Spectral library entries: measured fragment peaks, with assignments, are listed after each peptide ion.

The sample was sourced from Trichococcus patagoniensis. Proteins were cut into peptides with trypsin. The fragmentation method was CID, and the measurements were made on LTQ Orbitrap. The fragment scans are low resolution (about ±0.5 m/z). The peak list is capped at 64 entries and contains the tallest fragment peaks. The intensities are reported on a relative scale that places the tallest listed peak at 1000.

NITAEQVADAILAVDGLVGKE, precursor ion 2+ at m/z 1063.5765
333.03	116 y3+
529.13	81 b5+
602.12	86 y6+
717.20	437 y7+
718.33	68 y7+ 13C
740.17	55
756.06	217 b7+
810.15	116 b8-NH3+
816.21	271 y8+
827.27	166 b8+
853.02	145
887.11	543 y9+
897.17	120
925.65	63
941.94	83
949.53	60
980.57	69
995.70	64
996.37	57
1000.24	729 y10+
1001.24	58 y10+ 13C
1012.83	253
1013.76	106
1033.76	56
1045.54	65
1107.88	78
1108.57	72
1109.20	119 b11-NH3+
1113.42	168 y11+
1114.40	72 y11+ 13C
1126.18	643 b11+
1127.28	64 b11+ 13C
1184.44	141 y12+
1221.01	57
1222.28	166 b12-NH3+
1238.61	98
1239.27	521 b12+
1240.47	79
1292.42	66 b13-H2O+
1299.29	198 y13+
1299.96	62
1310.21	470 b13+
1311.07	71 b13+ 13C
1370.40	384 y14+
1371.41	74 y14+ 13C
1391.19	196
1392.03	90
1409.32	1000 b14+
1410.44	215 b14+ 13C
1469.36	149 y15+
1524.19	180
1580.62	71 y16-NH3+
1581.27	103
1597.29	111
1598.06	120
1694.18	345
1694.92	86
1695.68	55
1726.53	97 y17+
1775.82	109 b18-H2O+
1776.69	57
1793.43	816
1794.58	183
1850.38	57
Conf.: 0.99